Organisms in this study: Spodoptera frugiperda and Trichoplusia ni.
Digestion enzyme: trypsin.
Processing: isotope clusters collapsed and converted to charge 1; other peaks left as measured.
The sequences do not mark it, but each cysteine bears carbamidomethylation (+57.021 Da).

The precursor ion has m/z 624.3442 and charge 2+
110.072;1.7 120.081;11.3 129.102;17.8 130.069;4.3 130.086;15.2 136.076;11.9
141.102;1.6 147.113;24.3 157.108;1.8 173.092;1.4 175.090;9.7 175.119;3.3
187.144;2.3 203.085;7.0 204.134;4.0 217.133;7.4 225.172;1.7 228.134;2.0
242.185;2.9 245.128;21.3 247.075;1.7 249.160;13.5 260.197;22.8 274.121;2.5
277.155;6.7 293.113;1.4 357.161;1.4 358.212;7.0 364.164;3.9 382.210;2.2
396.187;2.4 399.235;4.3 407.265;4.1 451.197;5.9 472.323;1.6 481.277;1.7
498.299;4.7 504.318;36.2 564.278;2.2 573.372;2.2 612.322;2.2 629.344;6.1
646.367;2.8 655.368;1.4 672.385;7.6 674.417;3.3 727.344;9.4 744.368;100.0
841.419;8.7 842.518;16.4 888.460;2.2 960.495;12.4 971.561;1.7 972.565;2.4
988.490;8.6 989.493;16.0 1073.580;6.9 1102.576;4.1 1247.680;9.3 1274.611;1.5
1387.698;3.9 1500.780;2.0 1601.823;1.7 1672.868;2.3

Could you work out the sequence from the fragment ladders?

Precursor at m/z 624.3442 and 2+, hence neutral mass 1246.674 Da.

From a start of water plus a proton (19.018), the y ions read from the C-terminal end:
y1 147.113: +128.095 = K
y2 260.197: +113.084 = L/I
y3 407.265: +147.068 = F
y4 504.318: +97.053 = P
Delta (MH+ - last y): 743.36 = residues left unassigned

From the N-terminus, the b series, with one proton (1.007) as its origin:
b 399.235: +398.228 = residues left unassigned
b 498.299: +99.064 = V
b 629.344: +131.045 = M
b 744.368: +115.024 = D
b 841.419: +97.051 = P
b 988.490: +147.071 = F
Mass difference, last b ion to MH+ minus H2O: 241.18 = a gap, perhaps K + L/I

These steps get as far as <gap 398.228>VMDPFLK, leaving the gaps open. Read L as L or I.

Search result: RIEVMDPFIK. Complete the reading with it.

398.228 Da is RIE, whose residues add up to 398.228.
Its calculated mass is 1246.674 Da, and the precursor gives 1246.674.

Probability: 99%
Annotated peaks: imm. F at 120.081, y1-H2O at 129.102, y1-NH3 at 130.086, y1 at 147.113, int. PF-CO at 217.133, y2-H2O at 242.185, int. PF at 245.128, int. MD at 247.075, y2 at 260.197, int. PFI at 358.212, b3-NH3 at 382.210, b3 at 399.235, y3 at 407.265, b4-NH3 at 481.277, b4 at 498.299, y4 at 504.318, b5-NH3 at 612.322, b5 at 629.344, b6-NH3 at 727.344, b6 at 744.368, b7 at 841.419, a8 at 960.495, b8 at 988.490, p at 1247.680